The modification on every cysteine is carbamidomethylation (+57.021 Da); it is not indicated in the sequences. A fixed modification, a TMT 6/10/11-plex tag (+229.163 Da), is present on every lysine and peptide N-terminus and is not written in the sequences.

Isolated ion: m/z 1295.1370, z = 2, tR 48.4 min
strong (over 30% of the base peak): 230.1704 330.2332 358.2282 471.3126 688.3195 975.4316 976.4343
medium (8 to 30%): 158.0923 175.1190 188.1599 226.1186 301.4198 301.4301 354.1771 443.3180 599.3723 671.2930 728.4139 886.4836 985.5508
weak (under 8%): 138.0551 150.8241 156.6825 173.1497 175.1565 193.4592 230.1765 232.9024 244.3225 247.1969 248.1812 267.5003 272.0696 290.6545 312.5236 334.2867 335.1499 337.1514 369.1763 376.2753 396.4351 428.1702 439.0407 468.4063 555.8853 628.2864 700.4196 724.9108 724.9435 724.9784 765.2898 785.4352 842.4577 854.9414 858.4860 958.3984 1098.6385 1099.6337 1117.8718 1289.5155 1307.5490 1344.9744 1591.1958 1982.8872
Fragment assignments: 158.0923: y1-NH3; 175.1190: y1; 226.1186: internal-PQ; 230.1704: whole tag; 330.2332: a1; 335.1499: y2; 354.1771: internal-PQQ; 358.2282: b1; 443.3180: a2; 471.3126: b2; 599.3723: b3; 671.2930: y5-NH3; 688.3195: y5; 700.4196: a4; 728.4139: b4; 785.4352: b5; 858.4860: a6; 886.4836: b6; 958.3984: y8-NH3; 975.4316: y8; 976.4343: y8 13C; 985.5508: b7; 1098.6385: b8; 1099.6337: b8 13C
Plausible peptides:
#1 QIQEGTVLWSQDGTEPQQCR | 0.99
Elemental formula: C106[13C]4H174N31[15N]O38S
Mass error: +4.0 ppm
Cleavages seen: 12 of 19
From protein: Protein transport protein Sec16A (Sec16a, E9QAT4)
Position in protein: 1901-1920
Observed mass: 2588.259 Da
Residues whose order the peaks leave open: W9-D12, G13-E15, P16-Q18

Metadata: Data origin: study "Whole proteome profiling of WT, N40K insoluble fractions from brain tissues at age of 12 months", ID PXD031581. Derived from Mus musculus. Sample details: run type: fraction series; material: hippocampus; time: 12 months of age; extract: RIPA-insoluble fraction (8 M urea, 2% SDS); tmt mix: wild type and N40K transgenic; fraction: 36. For digestion, trypsin was used. Run on Q Exactive HF, fragmented with HCD.